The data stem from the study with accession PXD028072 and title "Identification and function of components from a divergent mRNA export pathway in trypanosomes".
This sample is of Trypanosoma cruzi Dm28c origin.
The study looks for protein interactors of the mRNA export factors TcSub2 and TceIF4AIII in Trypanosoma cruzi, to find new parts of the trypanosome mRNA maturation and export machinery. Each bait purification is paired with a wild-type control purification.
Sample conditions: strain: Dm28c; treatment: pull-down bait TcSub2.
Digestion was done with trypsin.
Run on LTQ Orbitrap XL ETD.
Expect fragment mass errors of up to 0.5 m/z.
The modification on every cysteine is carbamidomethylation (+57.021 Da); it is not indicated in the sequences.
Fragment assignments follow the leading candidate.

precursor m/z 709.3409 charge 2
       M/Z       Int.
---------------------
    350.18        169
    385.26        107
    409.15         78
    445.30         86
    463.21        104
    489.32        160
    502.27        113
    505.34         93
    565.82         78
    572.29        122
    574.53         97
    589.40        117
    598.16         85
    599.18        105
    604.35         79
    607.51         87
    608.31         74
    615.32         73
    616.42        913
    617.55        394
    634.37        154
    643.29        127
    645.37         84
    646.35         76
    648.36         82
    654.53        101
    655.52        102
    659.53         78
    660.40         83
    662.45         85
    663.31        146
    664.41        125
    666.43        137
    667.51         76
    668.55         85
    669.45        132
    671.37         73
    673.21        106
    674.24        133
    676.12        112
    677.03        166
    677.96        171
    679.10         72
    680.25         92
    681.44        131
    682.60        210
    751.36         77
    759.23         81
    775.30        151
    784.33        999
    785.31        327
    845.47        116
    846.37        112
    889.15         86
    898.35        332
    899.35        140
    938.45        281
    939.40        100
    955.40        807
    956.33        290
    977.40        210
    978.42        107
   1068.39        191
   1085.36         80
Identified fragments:
| m/z | ion |
|---|---|
| 409.15 | y3+ +AYR |
| 572.29 | y4+ +Y |
| 784.33 | y6+ +PD |
| 898.35 | y7+ +N |
| 955.40 | y8+ +G |
| 1068.39 | y9+ +L |
| 616.42 | y10++ +Y |
| 350.18 | b3+ +SVY |
| 463.21 | b4+ +L |
| 634.37 | b6+ +GN |
| 445.30 | b4-H2O+ |
| 502.27 | b5-H2O+ |
| 785.31 | y6+ isotope |
| 899.35 | y7+ isotope |
| 956.33 | y8+ isotope |
Sequence: SVYLGNPDYAYR (99%)
Modified residues: none
Molecular formula: C65H92N16O20
Calculated monoisotopic mass: 1416.6674 Da
Share of listed intensity explained: 46%
Bonds covered: 7 of 11
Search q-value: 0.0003
Organism: Trypanosoma cruzi
Observed mass: 1416.667 Da